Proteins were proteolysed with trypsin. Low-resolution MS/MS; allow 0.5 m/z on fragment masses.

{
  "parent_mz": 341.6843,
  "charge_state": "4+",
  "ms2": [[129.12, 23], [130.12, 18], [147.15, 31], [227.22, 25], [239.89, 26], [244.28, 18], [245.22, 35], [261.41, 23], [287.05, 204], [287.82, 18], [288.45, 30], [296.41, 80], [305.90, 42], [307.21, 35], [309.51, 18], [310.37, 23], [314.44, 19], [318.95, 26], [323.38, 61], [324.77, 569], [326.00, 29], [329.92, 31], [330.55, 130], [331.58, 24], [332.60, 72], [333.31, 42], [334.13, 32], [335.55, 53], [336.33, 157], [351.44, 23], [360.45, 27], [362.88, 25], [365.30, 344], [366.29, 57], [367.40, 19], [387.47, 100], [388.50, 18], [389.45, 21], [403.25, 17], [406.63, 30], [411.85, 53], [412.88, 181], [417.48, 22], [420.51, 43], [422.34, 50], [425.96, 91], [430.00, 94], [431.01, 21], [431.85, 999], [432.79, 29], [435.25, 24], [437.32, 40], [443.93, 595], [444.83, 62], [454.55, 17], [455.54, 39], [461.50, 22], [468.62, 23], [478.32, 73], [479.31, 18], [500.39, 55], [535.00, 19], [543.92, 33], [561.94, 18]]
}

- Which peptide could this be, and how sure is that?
  AGIEHHQLISMK - 0.99

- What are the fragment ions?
    147.15 y1 +K
  365.30 y3 +SM
  478.32 y4 +I
  412.88 y10+++
  431.85 y11+++ +G
  387.47 b7++
  443.93 b8++ +L
  296.41 y5++ or b8+++
  366.29 y3 iso1
  479.31 y4 iso1

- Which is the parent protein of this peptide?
  Golgi apparatus protein 1 (A0A8W8K097), residues 768 to 779; the same sequence is also encoded elsewhere (other genes: 2).

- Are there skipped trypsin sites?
  Zero missed sites.

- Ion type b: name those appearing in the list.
  b7 and b8.